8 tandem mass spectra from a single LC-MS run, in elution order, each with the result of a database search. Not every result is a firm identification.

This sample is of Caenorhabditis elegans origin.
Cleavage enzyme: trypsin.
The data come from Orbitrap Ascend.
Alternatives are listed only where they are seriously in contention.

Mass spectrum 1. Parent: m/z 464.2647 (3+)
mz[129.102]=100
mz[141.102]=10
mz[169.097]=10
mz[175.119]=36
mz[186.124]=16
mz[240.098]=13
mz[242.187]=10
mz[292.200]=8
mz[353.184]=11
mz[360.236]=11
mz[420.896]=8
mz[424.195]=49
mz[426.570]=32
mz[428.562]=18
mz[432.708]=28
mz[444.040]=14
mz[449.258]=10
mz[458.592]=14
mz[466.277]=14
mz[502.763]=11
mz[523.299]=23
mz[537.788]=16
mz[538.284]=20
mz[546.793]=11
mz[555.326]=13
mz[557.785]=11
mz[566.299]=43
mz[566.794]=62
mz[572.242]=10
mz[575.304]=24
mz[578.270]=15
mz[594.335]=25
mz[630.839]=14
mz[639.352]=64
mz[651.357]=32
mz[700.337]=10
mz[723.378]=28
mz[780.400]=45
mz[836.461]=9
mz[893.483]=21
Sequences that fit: {"IKQQIEQYK[Carbamidomethyl]R": 0.60, "IKQQIE[Carbamidomethyl]QYKR": 0.05}
The site of the modification is ambiguous.
What each peak is (first sequence): {"y9^2": 639.352, "y8-NH3^2": 566.794, "y5": 780.400, "y8-H2O^2": 566.299, "y1": 175.119, "y4": 651.357, "y9^3": 426.570, "y8^2": 575.304, "y3": 523.299, "y6": 893.483, "p-NH3^3": 458.592, "y9-NH3^2": 630.839, "y2": 360.236, "y7-NH3^2": 502.763, "b2": 242.187}

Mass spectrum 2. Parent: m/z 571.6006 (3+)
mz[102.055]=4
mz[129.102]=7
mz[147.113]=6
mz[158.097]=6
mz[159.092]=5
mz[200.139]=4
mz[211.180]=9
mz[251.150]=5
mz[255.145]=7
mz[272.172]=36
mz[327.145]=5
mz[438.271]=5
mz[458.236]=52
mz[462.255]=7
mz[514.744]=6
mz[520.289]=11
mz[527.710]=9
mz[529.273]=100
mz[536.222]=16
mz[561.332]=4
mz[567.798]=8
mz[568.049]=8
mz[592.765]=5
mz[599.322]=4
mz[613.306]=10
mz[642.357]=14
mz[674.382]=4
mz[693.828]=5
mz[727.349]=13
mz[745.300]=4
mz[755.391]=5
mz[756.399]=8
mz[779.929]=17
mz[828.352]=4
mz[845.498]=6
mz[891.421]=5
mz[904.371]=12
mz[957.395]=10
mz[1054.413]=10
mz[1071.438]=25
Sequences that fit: {"[Delta:H(2)C(2)]-NWKEDEENIAGEPR": 0.80}
What each peak is: {"y5": 529.273, "y4": 458.236, "y2": 272.172, "b8": 1071.438, "b8^2": 536.222, "y6": 642.357, "b8-NH3": 1054.413, "b7": 957.395, "b8-NH3^2": 527.710, "y7": 756.399, "y2-NH3": 255.145, "b9^2": 592.765, "y12^2": 693.828, "W immonium": 159.092, "b2": 327.145, "b6": 828.352, "E immonium": 102.055}

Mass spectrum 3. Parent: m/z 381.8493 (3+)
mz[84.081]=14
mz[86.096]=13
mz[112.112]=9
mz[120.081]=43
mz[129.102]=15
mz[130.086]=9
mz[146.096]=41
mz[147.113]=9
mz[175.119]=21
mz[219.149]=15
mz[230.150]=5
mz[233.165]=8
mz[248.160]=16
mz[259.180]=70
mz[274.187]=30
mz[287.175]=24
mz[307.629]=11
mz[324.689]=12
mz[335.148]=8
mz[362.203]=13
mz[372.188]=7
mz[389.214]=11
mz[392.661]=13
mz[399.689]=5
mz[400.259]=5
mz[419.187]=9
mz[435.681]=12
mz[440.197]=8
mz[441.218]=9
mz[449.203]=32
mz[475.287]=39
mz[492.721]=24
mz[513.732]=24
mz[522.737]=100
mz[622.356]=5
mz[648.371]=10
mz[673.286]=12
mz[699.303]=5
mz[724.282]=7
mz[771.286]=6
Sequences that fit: {"VFLDEIDVR with a calcium ion in place of two protons (+37.947 Da) (unlocalised)": 0.90}
What each peak is: {"y8^2": 522.737, "F immonium": 120.081, "y7^2": 449.203, "y2": 274.187, "y8-H2O^2": 513.732, "y1": 175.119, "a2": 219.149, "y6^2": 392.661, "L/I immonium": 86.096, "y3": 389.214, "y7-H2O^2": 440.197, "y5^2": 335.148, "y3-NH3": 372.188}

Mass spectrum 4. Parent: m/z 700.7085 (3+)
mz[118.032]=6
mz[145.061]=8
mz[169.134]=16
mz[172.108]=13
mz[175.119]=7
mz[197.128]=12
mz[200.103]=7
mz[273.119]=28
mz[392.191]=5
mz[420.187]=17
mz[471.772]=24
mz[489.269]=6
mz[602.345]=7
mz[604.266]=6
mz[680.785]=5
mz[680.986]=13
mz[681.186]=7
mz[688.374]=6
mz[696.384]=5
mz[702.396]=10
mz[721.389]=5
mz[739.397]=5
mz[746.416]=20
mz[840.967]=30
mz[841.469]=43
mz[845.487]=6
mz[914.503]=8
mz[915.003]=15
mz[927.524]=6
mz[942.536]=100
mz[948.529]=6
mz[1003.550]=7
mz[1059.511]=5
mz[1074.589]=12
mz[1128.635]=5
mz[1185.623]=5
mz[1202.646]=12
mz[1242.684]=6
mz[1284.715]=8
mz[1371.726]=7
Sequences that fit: {"SGQFPVIENSVPVGETK[Carbamidomethyl]VR": 0.50, "SGQFPVIENSVPVGE[Carbamidomethyl]TKVR": 0.20}
The site of the modification is ambiguous.
What each peak is (first sequence): {"y8": 942.536, "y15^2+i": 841.469, "y15^2": 840.967, "b3": 273.119, "y8^2": 471.772, "y6": 746.416, "b4": 420.187, "int PV-CO": 169.134, "y16^2+i": 915.003, "int PV": 197.128, "b2": 145.061, "y16^2": 914.503, "y1": 175.119, "y12": 1371.726, "y11": 1242.684, "y7": 845.487, "a4": 392.191, "b10": 1059.511, "y10": 1128.635}

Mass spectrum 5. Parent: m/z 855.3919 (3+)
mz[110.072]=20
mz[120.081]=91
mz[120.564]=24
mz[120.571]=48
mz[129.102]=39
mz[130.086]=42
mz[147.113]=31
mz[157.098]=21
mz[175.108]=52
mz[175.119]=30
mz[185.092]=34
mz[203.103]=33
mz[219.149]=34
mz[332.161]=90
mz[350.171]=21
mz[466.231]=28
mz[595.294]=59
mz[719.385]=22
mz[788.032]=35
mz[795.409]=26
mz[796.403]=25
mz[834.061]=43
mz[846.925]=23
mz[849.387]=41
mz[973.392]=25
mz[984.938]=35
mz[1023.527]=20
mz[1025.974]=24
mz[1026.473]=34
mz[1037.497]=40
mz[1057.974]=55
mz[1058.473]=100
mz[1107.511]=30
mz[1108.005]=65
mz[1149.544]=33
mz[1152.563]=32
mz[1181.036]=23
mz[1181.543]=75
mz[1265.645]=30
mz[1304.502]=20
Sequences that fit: {"TTFVFLDHLK[Carboxymethyl]DTDTSGM[Oxidation]DSTMK": 0.35}
What each peak is: {"y18^2": 1058.473, "F immonium": 120.081, "b3-H2O": 332.161, "y20^2": 1181.543, "y19^2": 1108.005, "a2": 175.108, "p-CH4SO^3": 834.061, "y1-NH3": 130.086, "p-H2O^3": 849.387, "y1-H2O": 129.102, "y17^2": 984.938, "y20^3": 788.032, "b2-H2O": 185.092, "y18-CH4SO^2": 1026.473, "b2": 203.103, "y20-CH4SO^2": 1149.544, "y1": 147.113, "y4": 466.231, "y9": 973.392, "b14^2": 846.925, "b3": 350.171, "y12": 1304.502, "H immonium": 110.072}

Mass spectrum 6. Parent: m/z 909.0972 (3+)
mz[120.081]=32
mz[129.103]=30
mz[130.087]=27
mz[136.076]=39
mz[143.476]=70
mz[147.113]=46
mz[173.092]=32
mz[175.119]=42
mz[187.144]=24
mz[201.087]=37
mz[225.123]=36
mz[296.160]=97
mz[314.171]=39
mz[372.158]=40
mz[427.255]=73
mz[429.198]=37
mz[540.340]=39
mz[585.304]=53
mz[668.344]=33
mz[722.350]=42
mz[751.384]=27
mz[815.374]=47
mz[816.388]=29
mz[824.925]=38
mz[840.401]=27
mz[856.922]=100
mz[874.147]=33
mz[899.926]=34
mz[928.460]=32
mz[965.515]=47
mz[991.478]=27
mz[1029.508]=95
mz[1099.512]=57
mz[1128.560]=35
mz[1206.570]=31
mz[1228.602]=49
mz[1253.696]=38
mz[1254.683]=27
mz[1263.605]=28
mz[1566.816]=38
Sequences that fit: {"AELDVSESELKDMTIM[Carbamidomethyl]MEQGQKR": 0.10, "AELDVSESELKDMTIMM[Carbamidomethyl]EQGQKR": 0.10, "AELDVSESELKDMTIMMEQGQK[Carbamidomethyl]R": 0.05, "AELDVSESELK[Carbamidomethyl]DMTIMMEQGQKR": 0.05}
The site of the modification is ambiguous.
What each peak is (first sequence): {"b3-H2O": 296.160, "y18^2": 1099.512, "y1": 175.119, "b3": 314.171, "b4": 429.198, "b2": 201.087, "a2": 173.092, "y20^2": 1206.570, "y16^2": 991.478}

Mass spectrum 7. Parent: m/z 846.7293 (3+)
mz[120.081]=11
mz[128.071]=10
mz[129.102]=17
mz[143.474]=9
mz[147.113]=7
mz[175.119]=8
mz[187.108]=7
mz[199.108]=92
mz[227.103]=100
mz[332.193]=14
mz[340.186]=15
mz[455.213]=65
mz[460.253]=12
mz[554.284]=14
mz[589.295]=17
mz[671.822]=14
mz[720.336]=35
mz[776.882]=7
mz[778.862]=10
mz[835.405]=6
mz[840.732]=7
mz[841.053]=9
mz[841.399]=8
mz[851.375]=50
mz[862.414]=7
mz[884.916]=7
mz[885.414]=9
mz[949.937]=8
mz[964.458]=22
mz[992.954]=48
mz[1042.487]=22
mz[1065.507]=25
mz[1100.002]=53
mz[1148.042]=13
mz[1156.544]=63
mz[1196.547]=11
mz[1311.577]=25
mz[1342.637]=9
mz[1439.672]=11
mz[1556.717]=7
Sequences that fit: {"[Delta:H(2)C(2)]-AELDVSESELKDMTIMMEQGQK": 0.85}
What each peak is: {"b2": 227.103, "a2": 199.108, "b4": 455.213, "y20^2": 1156.544, "y19^2": 1100.002, "y7": 851.375, "y17^2": 992.954, "y6": 720.336, "y11": 1311.577, "y9": 1065.507, "y8": 964.458, "y18^2": 1042.487, "y5": 589.295, "y1-H2O": 129.102, "b3": 340.186, "b5": 554.284, "b12^2": 671.822, "y3": 332.193, "y20-NH3^2": 1148.042, "y4": 460.253, "y10": 1196.547, "y12": 1439.672, "b14-H2O^2": 778.862, "y15^2+i": 885.414, "p-NH3^3": 841.053, "b12": 1342.637, "y14^2": 841.399, "y15^2": 884.916, "y1": 147.113, "b14-H2O": 1556.717, "int VS": 187.108, "y13^2": 776.882, "p-H2O^3": 840.732, "b15-H2O^2": 835.405}

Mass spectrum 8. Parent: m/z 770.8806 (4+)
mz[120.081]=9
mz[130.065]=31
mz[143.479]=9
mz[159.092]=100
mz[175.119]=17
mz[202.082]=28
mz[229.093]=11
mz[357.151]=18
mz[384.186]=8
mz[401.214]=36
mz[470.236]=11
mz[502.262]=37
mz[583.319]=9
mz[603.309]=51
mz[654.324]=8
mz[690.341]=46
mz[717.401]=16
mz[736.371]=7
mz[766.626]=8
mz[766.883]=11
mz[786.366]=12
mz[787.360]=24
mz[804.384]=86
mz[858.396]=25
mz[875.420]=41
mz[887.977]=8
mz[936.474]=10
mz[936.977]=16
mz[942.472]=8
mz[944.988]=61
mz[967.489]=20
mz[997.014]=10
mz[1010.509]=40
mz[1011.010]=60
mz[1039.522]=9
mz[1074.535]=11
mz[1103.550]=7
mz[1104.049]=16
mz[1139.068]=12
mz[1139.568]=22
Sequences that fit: {"NNQLLLIKSFH[Carbamidomethyl]NFFDMWANSTTPER": 0.30, "NNQLLLIK[Carbamidomethyl]SFHNFFDMWANSTTPER": 0.30, "NNQLLLIKSFHNFFD[Carbamidomethyl]MWANSTTPER": 0.10}
The site of the modification is ambiguous.
What each peak is (first sequence): {"W immonium": 159.092, "y7": 804.384, "b15^2": 944.988, "b16^2+i": 1011.010, "y5": 603.309, "y6": 690.341, "y8": 875.420, "b16^2": 1010.509, "y4": 502.262, "y3": 401.214, "int NS": 202.082, "y8-NH3": 858.396, "y7-NH3": 787.360, "b18^2+i": 1139.568, "b3": 357.151, "y1": 175.119, "b15-NH3^2+i": 936.977, "b17^2+i": 1104.049, "b18^2": 1139.068, "b4": 470.236, "p-NH3^4+i": 766.883, "b2": 229.093, "b15-NH3^2": 936.474, "F immonium": 120.081, "b5": 583.319, "y3-NH3": 384.186, "p-NH3^4": 766.626, "b17^2": 1103.550}